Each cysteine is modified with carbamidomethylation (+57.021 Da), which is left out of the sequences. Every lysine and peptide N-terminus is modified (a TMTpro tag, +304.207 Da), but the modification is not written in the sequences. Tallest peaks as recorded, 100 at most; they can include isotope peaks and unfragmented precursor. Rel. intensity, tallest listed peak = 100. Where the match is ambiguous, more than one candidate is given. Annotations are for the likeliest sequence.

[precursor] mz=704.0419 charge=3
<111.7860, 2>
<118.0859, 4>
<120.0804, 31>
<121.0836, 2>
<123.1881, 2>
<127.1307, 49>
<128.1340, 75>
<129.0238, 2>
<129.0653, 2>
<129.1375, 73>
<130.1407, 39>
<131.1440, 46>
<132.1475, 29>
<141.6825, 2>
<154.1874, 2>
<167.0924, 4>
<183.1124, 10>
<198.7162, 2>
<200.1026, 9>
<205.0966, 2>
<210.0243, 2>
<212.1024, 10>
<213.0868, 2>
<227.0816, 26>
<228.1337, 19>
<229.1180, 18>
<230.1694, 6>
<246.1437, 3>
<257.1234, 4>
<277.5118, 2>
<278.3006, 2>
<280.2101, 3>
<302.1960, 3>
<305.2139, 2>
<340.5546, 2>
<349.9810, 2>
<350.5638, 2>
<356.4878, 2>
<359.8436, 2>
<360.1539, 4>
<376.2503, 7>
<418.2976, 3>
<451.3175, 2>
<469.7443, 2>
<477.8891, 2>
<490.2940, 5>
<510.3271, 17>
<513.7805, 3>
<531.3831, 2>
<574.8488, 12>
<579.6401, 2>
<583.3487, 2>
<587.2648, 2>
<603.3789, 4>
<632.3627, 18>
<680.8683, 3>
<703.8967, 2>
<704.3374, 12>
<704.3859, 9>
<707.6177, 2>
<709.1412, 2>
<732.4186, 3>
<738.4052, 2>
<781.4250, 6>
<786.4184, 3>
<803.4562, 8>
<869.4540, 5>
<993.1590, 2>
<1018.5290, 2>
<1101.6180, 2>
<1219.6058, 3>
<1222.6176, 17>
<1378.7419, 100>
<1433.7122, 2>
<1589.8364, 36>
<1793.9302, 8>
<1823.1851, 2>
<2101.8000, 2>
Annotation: 118.0859 (y1 +V), 246.1437 (y2 +Q), 376.2503 (b1 +A), 490.2940 (b3 +GG), 510.3271 (b5++ +PK), 574.8488 (b6++ +E), 632.3627 (b7++ +D), 1378.7419 (b8 +D), 738.4052 (b9++ +P), 1589.8364 (b10 +N), 1793.9302 (b12 +FG), 228.1337 (y2-H2O), 229.1180 (y2-NH3), 680.8683 (b8-H2O++), 786.4184 (b10-H2O++), 129.0653 (internal GA), 200.1026 (internal AQ), 205.0966 (internal FG), 212.1024 (internal PN), 213.0868 (internal DP), 257.1234 (internal GAQ), 120.0804 (imm F), 305.2139 (whole tag), 127.1307 (tag reporter), 128.1340 (tag reporter), 129.1375 (tag reporter), 130.1407 (tag reporter), 131.1440 (tag reporter), 132.1475 (tag reporter), 121.0836 (imm F iso1)
Top hit: AGGPKEDDPNFGAQV
ID confidence: 0.99
Intensity explained: 77%
Backbone bonds with an ion: 11 of 14
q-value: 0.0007
Order taken from the database: P4-K5, F11-G12

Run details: Protease used: trypsin. Acquisition was done on Orbitrap Exploris 480. Peaks come from MaxQuant's processed lists, in which most multiply charged fragments are given as 1+.